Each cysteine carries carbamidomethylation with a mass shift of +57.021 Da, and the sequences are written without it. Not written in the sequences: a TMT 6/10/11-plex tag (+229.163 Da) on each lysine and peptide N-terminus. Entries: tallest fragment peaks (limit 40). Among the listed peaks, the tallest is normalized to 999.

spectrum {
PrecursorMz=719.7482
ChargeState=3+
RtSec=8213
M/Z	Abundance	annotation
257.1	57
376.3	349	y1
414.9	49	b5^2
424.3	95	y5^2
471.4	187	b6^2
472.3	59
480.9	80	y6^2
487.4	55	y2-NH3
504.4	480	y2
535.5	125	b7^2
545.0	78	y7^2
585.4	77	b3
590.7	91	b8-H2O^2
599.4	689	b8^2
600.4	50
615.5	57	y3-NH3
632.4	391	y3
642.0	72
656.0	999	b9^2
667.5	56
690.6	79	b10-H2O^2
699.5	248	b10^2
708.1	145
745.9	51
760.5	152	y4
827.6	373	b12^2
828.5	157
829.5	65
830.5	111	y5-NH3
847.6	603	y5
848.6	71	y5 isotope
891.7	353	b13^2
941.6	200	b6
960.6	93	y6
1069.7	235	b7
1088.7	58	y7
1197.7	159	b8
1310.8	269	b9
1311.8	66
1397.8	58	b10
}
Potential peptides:
  LELENLQQISQQQK	very strong, 99%
Chemical formula: C88[13C]8H163N23[15N]2O30; Monoisotopic mass: 2156.2207 Da; Intensity explained: 90%; Protein: Centriolin (CNTRL, Q7Z7A1); Organism: Homo sapiens; Measured neutral mass: 2156.223 Da; Residues whose order the peaks leave open: L1-L3, E4-N5

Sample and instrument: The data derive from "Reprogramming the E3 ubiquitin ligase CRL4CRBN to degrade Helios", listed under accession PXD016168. The sample was taken from Homo sapiens. The sample: run type: fraction series; strain: Jurkat; material: cells; health: T-cell acute lymphoblastic leukemia cell line; time: 4 hours; tmt channels: vehicle (DMSO) x3, ALV1 1 µM, ALV2 1 µM; fraction: 15. Protease: trypsin. These are CID spectra acquired on Orbitrap Fusion Lumos. Low-resolution MS/MS; allow 0.5 m/z on fragment masses.